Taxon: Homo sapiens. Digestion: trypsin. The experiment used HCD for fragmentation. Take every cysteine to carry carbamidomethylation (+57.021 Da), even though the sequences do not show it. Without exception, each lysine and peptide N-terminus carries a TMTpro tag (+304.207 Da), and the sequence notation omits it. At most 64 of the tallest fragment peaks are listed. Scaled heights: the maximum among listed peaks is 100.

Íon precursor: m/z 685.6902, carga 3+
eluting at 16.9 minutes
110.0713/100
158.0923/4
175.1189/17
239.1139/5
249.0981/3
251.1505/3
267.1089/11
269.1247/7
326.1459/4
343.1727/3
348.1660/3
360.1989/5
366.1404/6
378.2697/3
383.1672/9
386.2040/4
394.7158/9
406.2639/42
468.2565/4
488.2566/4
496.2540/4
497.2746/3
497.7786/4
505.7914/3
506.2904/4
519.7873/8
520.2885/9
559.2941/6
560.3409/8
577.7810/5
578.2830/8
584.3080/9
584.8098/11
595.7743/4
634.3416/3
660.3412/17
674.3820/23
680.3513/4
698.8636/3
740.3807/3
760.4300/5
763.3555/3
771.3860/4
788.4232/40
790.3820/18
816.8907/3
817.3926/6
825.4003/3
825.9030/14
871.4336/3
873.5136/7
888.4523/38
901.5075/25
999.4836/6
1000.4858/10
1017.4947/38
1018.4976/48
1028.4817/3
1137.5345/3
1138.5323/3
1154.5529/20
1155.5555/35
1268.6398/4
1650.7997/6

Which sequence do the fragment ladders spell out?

A neutral mass of 2054.049 Da follows from the precursor at m/z 685.6902 with charge 3+.

y fragments, read from the C-terminus, starting with one water and one proton (19.018):
y1 175.1189: +156.1011 = R
y3 360.1989: +185.0800 = perhaps A + N, or G + Q (order unknown)
y4 488.2566: +128.0577 = Q
y5 559.2941: +71.0375 = A
y6 660.3412: +101.0471 = T
y8 888.4523: +228.1111 = perhaps D + L/I, or E + V, or M + P (order unknown)
y9 1017.4947: +129.0424 = E
y10 1154.5529: +137.0582 = H
Remainder from the last y ion to MH+: 900.50 = residues left unassigned

b series, read from the N-terminus, beginning at a proton (1.007):
b1 406.2639: +405.2566 = T with the terminal +304.21
b3 560.3409: +154.0770 = perhaps G + P (order unknown)
b4 674.3820: +114.0411 = N
b5 788.4232: +114.0412 = N
b6 901.5075: +113.0843 = L/I

What the steps support is T[154.0770]NNLHE[228.1111]TAQ[185.0800]R; they leave the rest open. Any L could be I.

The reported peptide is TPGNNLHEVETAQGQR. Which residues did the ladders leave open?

PG accounts for the 154.0770 gap (calc. 154.074).
VE accounts for the 228.1111 gap (calc. 228.111).
GQ accounts for the 185.0800 gap (calc. 185.080).
Its calculated mass is 2054.047 Da, and the precursor gives 2054.049.

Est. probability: 0.99
Labelled peaks: 110.0713 [Imm-H], 1018.4976 [y9 M+1], 406.2639 [b1], 788.4232 [b5], 888.4523 [y8], 1017.4947 [y9], 901.5075 [b6], 674.3820 [b4], 1154.5529 [y10], 660.3412 [y6], 175.1189 [y1], 267.1089 [internal HE], 584.8098 [b8(2+) M+1], 520.2885 [b7(2+) M+1], 584.3080 [b8(2+)], 383.1672 [internal PGNN], 519.7873 [b7(2+)], 560.3409 [b3], 873.5136 [a6], 269.1247 [internal PGN], 559.2941 [y5], 817.3926 [y15-17(2+) M+1], 999.4836 [y9-18], 239.1139 [internal HE-28], 360.1989 [y3], 577.7810 [y10(2+)], 760.4300 [a5], 496.2540 [internal PGNNL], 158.0923 [y1-17], 488.2566 [y4], 1138.5323 [y10-17 M+1], 816.8907 [y15-17(2+)], 871.4336 [y8-17], 740.3807 [b11-17(2+)], 378.2697 [a1], 251.1505 [internal LH], 825.4003 [y15(2+)], 343.1727 [y3-17], 1137.5345 [y10-17], 249.0981 [internal HE-18]